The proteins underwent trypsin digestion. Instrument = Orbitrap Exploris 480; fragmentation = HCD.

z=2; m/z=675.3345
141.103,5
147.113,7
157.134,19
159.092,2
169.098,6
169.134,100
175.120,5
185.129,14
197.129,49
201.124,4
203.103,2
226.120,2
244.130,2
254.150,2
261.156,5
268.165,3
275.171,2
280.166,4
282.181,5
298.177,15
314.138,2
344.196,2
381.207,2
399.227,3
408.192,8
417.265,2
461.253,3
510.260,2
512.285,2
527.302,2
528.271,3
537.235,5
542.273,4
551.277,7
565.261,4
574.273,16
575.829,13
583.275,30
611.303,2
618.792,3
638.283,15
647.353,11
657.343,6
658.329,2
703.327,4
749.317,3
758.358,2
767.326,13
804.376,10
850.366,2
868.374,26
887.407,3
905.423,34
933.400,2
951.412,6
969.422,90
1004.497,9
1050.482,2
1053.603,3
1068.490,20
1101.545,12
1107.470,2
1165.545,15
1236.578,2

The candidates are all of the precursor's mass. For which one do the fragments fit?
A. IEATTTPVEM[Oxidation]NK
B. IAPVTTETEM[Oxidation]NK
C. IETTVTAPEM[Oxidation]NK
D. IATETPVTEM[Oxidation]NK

Result: B, IAPVTTETEM[Oxidation]NK.

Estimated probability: 99%
Fragment annotation:
169.134	int PV-CO
969.422	y8
197.129	int PV
905.423	y8-CH4SO
583.275	y10++
868.374	y7
1068.490	y9
157.134	a2
574.273	y10-H2O++
1165.545	y10
638.283	y5
298.177	int PVT
185.129	b2
767.326	y6
1101.545	y10-CH4SO
804.376	y7-CH4SO
1004.497	y9-CH4SO
408.192	y3
147.113	y1
551.277	y10-CH4SO++
951.412	y8-H2O
169.098	int AP
261.156	y2
282.181	b3
537.235	y4
141.103	int AP-CO
280.166	int PVT-H2O
703.327	y6-CH4SO
201.124	int VT
618.792	y11++
528.271	int PVTTE
268.165	int APV
399.227	int PVTT
749.317	y6-H2O
344.196	y3-CH4SO
1050.482	y9-H2O
244.130	y2-NH3
850.366	y7-H2O
1236.578	y11
203.103	int TT